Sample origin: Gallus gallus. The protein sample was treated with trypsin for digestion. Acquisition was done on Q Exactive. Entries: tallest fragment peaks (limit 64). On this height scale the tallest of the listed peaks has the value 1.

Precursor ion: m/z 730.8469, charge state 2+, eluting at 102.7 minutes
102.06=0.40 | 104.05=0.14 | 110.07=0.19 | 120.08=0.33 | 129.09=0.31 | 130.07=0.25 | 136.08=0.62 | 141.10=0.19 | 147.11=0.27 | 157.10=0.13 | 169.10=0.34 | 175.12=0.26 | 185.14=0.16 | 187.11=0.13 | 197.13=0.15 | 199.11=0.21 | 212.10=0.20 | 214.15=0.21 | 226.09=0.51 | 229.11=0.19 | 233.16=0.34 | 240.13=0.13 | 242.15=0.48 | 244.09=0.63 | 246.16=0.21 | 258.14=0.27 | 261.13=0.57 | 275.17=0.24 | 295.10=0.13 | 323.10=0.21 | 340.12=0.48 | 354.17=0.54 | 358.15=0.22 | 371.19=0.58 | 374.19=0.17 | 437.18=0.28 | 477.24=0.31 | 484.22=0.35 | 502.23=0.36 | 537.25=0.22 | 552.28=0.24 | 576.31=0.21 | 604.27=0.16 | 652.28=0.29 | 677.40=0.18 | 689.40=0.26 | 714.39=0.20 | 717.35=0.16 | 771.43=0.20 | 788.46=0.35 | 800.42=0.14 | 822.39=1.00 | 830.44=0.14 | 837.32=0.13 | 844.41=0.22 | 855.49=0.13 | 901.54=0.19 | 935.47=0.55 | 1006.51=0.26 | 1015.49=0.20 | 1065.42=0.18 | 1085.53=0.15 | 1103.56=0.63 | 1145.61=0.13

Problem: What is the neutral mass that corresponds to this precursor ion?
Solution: From (m/z − 1.00728) × 2 we get 1459.679 Da.

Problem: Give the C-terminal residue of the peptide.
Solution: It is lysine (K).

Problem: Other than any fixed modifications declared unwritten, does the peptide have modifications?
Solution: Modified: yes (methylthio (MMTS) blocking on C10).

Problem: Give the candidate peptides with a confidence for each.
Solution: ENNPALGIDC(mmts)LQK
Estimated confidence: firm

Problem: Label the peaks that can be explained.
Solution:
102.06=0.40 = a1 | 104.05=0.14 = ? | 110.07=0.19 = ? | 120.08=0.33 = ? | 129.09=0.31 = ? | 130.07=0.25 = ? | 136.08=0.62 = ? | 141.10=0.19 = ? | 147.11=0.27 = y1 | 157.10=0.13 = ? | 169.10=0.34 = ? | 175.12=0.26 = ? | 185.14=0.16 = ? | 187.11=0.13 = ? | 197.13=0.15 = ? | 199.11=0.21 = ? | 212.10=0.20 = ? | 214.15=0.21 = ? | 226.09=0.51 = ? | 229.11=0.19 = ? | 233.16=0.34 = ? | 240.13=0.13 = ? | 242.15=0.48 = internal ALG | 244.09=0.63 = b2 | 246.16=0.21 = ? | 258.14=0.27 = y2-NH3 | 261.13=0.57 = ? | 275.17=0.24 = y2 | 295.10=0.13 = ? | 323.10=0.21 = ? | 340.12=0.48 = b3-H2O | 354.17=0.54 = ? | 358.15=0.22 = ? | 371.19=0.58 = ? | 374.19=0.17 = ? | 437.18=0.28 = b4-H2O | 477.24=0.31 = ? | 484.22=0.35 = ? | 502.23=0.36 = ? | 537.25=0.22 = y4 | 552.28=0.24 = y10^2+ | 576.31=0.21 = ? | 604.27=0.16 = ? | 652.28=0.29 = y5 | 677.40=0.18 = ? | 689.40=0.26 = ? | 714.39=0.20 = ? | 717.35=0.16 = ? | 771.43=0.20 = ? | 788.46=0.35 = ? | 800.42=0.14 = ? | 822.39=1.00 = y7 | 830.44=0.14 = ? | 837.32=0.13 = ? | 844.41=0.22 = ? | 855.49=0.13 = ? | 901.54=0.19 = ? | 935.47=0.55 = y8 | 1006.51=0.26 = y9 | 1015.49=0.20 = ? | 1065.42=0.18 = ? | 1085.53=0.15 = ? | 1103.56=0.63 = y10 | 1145.61=0.13 = ?
Probably mixed in: SDIDEIVLVGGSTR (2+, m/z 730.89): y5 (477.24), y6 (576.31), y7 (689.40), y8 (788.46), y9 (901.54)